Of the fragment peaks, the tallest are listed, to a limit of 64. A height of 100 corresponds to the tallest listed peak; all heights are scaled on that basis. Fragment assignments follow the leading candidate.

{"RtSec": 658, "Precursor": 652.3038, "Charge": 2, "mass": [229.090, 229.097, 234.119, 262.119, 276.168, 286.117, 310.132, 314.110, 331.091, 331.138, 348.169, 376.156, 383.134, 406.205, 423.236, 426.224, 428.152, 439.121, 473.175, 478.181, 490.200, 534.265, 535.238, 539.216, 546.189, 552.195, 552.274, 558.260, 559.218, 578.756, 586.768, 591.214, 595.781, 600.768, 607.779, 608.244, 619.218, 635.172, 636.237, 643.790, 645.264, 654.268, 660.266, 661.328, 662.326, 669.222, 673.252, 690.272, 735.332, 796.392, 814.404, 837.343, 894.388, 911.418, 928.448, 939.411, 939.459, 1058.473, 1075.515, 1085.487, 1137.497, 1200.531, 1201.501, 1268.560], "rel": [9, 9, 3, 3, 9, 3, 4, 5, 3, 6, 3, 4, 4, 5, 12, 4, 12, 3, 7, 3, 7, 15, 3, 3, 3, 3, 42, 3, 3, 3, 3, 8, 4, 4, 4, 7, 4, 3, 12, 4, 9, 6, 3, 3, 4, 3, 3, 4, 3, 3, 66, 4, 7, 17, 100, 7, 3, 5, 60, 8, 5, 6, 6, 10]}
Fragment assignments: 229.090 = b2; 262.119 = internal-NF; 276.168 = y2; 348.169 = a3; 376.156 = b3; 406.205 = y3-NH3; 423.236 = y3; 473.175 = b4-NH3; 490.200 = b4; 534.265 = y4-H2O; 535.238 = y4-NH3; 552.274 = y4; 586.768 = y9-NH3(2+); 636.237 = b5-NH3; 643.790 = prec-NH3(2+); 796.392 = y6-H2O; 814.404 = y6; 911.418 = y7-NH3; 928.448 = y7; 1058.473 = y8-NH3; 1075.515 = y8
Possible peptides:
1. (cam)-GNFNYVEFTR (prob. 0.65)

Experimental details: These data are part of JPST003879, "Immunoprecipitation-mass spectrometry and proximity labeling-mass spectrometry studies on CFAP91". Sample source (organism): Mus musculus. Experimental condition: method: nanoLC-MS/MS, timsTOF Pro. Proteins were proteolysed with trypsin.